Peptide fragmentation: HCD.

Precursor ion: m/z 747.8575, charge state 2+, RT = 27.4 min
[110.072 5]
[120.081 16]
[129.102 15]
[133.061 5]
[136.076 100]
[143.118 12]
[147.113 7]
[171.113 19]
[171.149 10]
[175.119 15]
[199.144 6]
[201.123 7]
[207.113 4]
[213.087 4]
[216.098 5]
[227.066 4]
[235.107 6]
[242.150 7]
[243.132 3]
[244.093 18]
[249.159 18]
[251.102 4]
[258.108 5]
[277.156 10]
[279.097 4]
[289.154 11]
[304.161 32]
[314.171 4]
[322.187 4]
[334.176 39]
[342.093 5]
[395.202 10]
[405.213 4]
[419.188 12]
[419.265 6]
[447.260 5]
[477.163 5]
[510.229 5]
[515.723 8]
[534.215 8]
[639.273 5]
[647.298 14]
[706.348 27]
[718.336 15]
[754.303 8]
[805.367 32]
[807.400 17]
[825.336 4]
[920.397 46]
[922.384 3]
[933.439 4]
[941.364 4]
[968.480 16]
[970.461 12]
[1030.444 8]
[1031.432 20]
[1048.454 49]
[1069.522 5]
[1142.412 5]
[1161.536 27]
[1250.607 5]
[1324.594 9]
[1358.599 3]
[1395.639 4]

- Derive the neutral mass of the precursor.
  The calculation (m/z − 1.00728) × 2 returns 1493.700 Da.

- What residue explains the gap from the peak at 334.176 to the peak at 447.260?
  The gap is 113.084, which matches leucine or isoleucine (L/I), residue mass 113.084.

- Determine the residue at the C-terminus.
  Arginine, i.e. R.

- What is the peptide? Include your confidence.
  - VAYLQDSALDDER: 99%

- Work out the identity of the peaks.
  imm(Y) at 136.076, a2 at 143.118, b2 at 171.113, y1 at 175.119, internal AY-CO at 207.113, internal QD-CO at 216.098, internal AY at 235.107, internal LQ at 242.150, internal QD at 244.093, internal YL-CO at 249.159, internal YL at 277.156, y2 at 304.161, b3 at 334.176, internal YLQ at 405.213, y3 at 419.188, a4 at 419.265, b4 at 447.260, y9-H2O^2 at 515.723, y4 at 534.215, y5 at 647.298, y6 at 718.336, y7 at 805.367, y8 at 920.397, y9-H2O at 1030.444, y9-NH3 at 1031.432, y9 at 1048.454, y10 at 1161.536, y11 at 1324.594, y12 at 1395.639

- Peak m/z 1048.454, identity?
  The peak at m/z 1048.454 belongs to y9, i.e. the last 9 residues (QDSALDDER), charge 1+.